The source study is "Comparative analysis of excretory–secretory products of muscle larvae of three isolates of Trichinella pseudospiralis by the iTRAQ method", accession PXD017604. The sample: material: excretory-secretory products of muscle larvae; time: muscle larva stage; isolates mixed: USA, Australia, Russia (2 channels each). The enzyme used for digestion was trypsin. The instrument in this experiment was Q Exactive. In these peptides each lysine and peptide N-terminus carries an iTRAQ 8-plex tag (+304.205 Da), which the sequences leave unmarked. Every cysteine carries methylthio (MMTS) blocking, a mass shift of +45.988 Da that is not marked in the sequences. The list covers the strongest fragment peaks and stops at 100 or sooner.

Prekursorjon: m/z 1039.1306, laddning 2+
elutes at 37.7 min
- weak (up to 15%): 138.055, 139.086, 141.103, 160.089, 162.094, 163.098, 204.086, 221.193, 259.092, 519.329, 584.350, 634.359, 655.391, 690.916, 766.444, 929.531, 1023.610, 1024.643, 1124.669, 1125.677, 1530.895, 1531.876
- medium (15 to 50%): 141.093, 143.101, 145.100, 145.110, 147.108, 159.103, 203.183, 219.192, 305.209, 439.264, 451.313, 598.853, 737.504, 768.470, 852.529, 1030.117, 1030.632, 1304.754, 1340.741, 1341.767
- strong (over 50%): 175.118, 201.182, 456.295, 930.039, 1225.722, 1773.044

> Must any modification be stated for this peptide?
No modification to report.

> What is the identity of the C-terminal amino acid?
Arginine (R).

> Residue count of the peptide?
A total of 14 residues.

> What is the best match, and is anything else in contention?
{"KDTTAAIALQPALR": 0.99}

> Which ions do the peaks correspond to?
ion	m/z
b12-NH3	1773.044
y12	1225.722
y1	175.118
y4	456.295
b1	737.504
y13	1340.741
cleaved tag	305.209
prec-NH3 2+	1030.632
y7	768.470
b2	852.529
y4-NH3	439.264
prec-H2O 2+	1030.117
b7 2+	655.391
b8 2+	690.916
b5	1125.677
y11	1124.669
y5	584.350

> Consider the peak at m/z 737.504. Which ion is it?
m/z 737.504 is due to b1, that is, the first residue (K), charge 1+.

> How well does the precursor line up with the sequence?
Computed m/z 1039.1331, giving -2.4 ppm error.

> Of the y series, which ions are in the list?
y1, y4, y5, y7, y11, y12 and y13.

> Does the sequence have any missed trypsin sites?
Total missed: 1 (after K1).